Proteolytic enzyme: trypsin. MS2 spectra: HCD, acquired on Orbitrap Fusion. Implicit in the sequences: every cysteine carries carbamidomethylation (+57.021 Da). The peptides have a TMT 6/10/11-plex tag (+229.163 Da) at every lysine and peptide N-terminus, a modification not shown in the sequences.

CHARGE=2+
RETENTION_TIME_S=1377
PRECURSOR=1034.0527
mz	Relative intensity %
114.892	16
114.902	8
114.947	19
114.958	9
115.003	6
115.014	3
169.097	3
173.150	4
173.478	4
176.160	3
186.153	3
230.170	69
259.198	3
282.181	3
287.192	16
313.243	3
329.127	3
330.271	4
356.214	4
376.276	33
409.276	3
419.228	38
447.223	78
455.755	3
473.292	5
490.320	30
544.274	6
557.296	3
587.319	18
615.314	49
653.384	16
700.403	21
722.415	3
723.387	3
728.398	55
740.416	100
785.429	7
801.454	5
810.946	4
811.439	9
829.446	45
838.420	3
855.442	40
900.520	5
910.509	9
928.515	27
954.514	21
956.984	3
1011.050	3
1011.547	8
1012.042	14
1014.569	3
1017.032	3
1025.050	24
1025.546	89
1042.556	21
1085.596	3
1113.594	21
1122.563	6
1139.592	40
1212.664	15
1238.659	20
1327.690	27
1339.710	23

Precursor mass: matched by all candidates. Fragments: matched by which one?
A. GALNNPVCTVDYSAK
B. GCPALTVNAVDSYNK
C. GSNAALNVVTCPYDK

B, GCPALTVNAVDSYNK. Matching the b and y ions to the spectrum gives 3 for A, 22 for B and 2 for C.

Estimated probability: 0.99
Assignments: {"y(1)": 376.276, "y(2)": 490.320, "y(3)": 653.384, "y(4)": 740.416, "y(5)": 855.442, "y(6)": 954.514, "y(7)": 1025.546, "y(8)": 1139.592, "y(9)": 1238.659, "y(10)": 1339.710, "y(13)²⁺": 810.946, "b(1)": 287.192, "b(2)": 447.223, "b(3)": 544.274, "b(4)": 615.314, "b(5)": 728.398, "b(6)": 829.446, "b(7)": 928.515, "b(8)": 1042.556, "b(9)": 1113.594, "b(10)": 1212.664, "b(11)": 1327.690, "y(2)-NH3": 473.292, "y(4)-NH3": 723.387, "y(5)-NH3": 838.420, "y(8)-NH3": 1122.563, "b(6)-H2O": 811.439, "b(7)-H2O": 910.509, "a(1)": 259.198, "a(2)": 419.228, "a(4)": 587.319, "a(5)": 700.403, "a(6)": 801.454, "a(7)": 900.520, "a(8)": 1014.569, "a(9)": 1085.596, "precursor-H2O²⁺": 1025.050, "internal-PA": 169.097, "internal-PAL": 282.181, "internal-CPA": 329.127, "whole tag": 230.170}